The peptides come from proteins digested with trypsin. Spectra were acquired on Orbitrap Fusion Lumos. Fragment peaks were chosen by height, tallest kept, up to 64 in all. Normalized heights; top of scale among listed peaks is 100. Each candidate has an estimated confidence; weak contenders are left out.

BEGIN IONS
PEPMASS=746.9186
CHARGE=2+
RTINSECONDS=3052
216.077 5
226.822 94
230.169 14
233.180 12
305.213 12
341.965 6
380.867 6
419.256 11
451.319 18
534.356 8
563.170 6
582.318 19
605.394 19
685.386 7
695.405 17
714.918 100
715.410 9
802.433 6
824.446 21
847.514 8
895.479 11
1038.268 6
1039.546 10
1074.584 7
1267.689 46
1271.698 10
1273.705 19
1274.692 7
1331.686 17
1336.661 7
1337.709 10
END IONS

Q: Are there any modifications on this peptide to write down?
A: Yes. Modification entry: a TMTpro tag on the N-terminus, oxidation on M6 and a TMTpro tag on K7.

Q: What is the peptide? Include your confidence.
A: [TMTpro]-NYIEAM[Oxidation]K[TMTpro], probability 0.99

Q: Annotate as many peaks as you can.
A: tag ion at 305.21, b1 at 419.26, y1 at 451.32, y2-CH4SO at 534.36, b2 at 582.32, y3-CH4SO at 605.39, b3 at 695.41, precursor-CH4SO++ at 714.92, b4 at 824.45, y5-CH4SO at 847.51, b5 at 895.48, y6 at 1074.58

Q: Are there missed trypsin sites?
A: None were missed.

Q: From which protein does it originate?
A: Probable O-linked GlcNAc transferase (Bd3840, Q6MGT2), residues 359 to 365.

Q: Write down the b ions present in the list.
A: b1, b2, b3, b4 and b5.